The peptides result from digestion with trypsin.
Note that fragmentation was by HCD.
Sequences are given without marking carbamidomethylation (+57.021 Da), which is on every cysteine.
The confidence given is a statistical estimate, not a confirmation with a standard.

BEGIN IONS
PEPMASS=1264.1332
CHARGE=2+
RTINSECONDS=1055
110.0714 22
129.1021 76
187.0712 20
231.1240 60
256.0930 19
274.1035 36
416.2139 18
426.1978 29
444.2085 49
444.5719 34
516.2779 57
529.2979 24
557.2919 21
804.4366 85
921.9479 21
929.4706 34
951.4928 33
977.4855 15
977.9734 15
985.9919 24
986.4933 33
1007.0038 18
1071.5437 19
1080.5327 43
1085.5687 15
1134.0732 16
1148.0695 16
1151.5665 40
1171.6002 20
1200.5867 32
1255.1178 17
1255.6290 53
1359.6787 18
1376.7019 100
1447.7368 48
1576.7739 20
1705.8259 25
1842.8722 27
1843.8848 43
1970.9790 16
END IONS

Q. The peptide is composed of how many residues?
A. The peptide is 24 residues long.

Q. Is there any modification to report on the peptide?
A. No, none.

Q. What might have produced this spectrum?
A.
1. GESLGIKHEEAPGHRPTTNPNASK (confident, 99%)

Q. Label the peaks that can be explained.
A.
516.28  y5
929.47  y9
1085.57  y10
1376.70  y13
1447.74  y14
1576.77  y15
1705.83  y16
1842.87  y17
921.95  y17++
1970.98  y18
985.99  y18++
187.07  b2
274.10  b3
444.21  b5
557.29  b6
951.49  b9
1080.53  b10
1151.57  b11
129.10  y1-H2O
1359.68  y13-NH3
977.49  y18-NH3++
256.09  b3-H2O
426.20  b5-H2O
804.44  b8-H2O
416.21  a5
529.30  a6
1255.63  p-NH3++
110.07  immonium H
986.49  y18++ isotope
1843.88  y17 isotope

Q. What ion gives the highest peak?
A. The ion y13 accounts for m/z 1376.7019: the last 13 residues (PGHRPTTNPNASK), charge 1+.

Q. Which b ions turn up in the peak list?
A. b2, b3, b5, b6, b9, b10 and b11.

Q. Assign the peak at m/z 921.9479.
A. At m/z 921.9479: y17++, corresponding to the last 17 residues (HEEAPGHRPTTNPNASK), charge 2+.

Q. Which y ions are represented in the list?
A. y5, y9, y10, y13, y14, y15, y16, y17 and y18.